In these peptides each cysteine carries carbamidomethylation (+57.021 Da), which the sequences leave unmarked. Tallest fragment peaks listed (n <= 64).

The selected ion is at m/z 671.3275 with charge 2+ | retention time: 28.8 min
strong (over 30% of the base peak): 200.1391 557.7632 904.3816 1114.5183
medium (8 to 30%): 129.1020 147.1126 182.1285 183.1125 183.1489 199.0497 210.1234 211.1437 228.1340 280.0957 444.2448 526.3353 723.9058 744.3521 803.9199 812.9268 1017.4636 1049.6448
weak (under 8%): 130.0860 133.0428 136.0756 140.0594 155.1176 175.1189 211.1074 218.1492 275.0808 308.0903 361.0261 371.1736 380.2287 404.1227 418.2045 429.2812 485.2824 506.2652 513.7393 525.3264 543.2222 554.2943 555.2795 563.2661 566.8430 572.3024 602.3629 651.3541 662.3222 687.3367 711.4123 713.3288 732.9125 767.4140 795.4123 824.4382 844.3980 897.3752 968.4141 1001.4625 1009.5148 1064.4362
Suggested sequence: QVPICGDQPEAK (almost certain)
PTMs: only the fixed ones | Mass error: +0.7 ppm | Share of listed intensity explained: 65% | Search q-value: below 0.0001 | Source protein: Metalloreductase STEAP3 (STEAP3, Q658P3) | Neutral mass: 1340.640 Da | Order not fixed by the main ion series: Q1-V2, P9-E10
Peaks accounted for: y1-H2O = 129.10, y1-NH3 = 130.09, imm C(cam) = 133.04, y1 = 147.11, internal PI-CO = 183.15, a2 = 200.14, b2-H2O = 210.12, b2-NH3 = 211.11, internal PI = 211.14, y2 = 218.15, b2 = 228.13, internal PIC = 371.17, y4 = 444.24, internal PICGD = 543.22, y5-H2O = 554.29, y5-NH3 = 555.28, y10²⁺ = 557.76, y5 = 572.30, precursor-H2O²⁺ = 662.32, y6 = 687.34, y7 = 744.35, y8 = 904.38, y9 = 1017.46, y10 = 1114.52

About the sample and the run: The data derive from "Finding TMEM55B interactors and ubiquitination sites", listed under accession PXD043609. The sample was prepared from Homo sapiens. Conditions of this sample: strain: U2OS; material: cells; genotype: overexpression of TMEM55B-GFP; extract: GFP immunoprecipitation, gel bands. Enzyme: trypsin. Run on Orbitrap Fusion Lumos, fragmented with HCD.